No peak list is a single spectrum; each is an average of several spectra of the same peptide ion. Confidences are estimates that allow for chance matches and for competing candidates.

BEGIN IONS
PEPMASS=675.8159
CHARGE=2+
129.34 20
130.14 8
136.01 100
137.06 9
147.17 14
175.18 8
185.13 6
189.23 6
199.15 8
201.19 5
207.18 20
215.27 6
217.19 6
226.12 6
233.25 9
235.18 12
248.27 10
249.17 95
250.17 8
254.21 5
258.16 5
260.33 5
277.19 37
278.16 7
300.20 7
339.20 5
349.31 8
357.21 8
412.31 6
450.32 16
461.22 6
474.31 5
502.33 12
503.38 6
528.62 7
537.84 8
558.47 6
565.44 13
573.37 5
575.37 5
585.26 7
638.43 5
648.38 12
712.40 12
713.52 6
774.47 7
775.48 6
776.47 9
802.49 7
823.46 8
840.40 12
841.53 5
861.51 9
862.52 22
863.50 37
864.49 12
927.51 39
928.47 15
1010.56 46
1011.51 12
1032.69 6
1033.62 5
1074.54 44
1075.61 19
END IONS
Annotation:
147.17: y_1 +K
248.27: y_2 +T
349.31: y_3 +T
450.32: y_4 +T
565.44: y_5 +D
712.40: y_6 +M(+15.99)
840.40: y_7 +Q
927.51: y_8 +S
1074.54: y_9 +F
537.84: y_9++
277.19: b_2 +YL
823.46: y_7-NH3
249.17: a_2
713.52: y_6 isotope
841.53: y_7 isotope
928.47: y_8 isotope
1075.61: y_9 isotope
Candidate: YLFSQM(+15.99)DTTTK
Conf.: 99%
Modified residues: oxidation on M6
Monoisotopic mass: 1349.6173 Da
Matched intensity: 40%
Residues the ladder does not order: Y1-L2

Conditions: The sample was obtained from Zea mays. Acquired with HCD fragmentation. The fragment scans are low resolution (about ±0.5 m/z).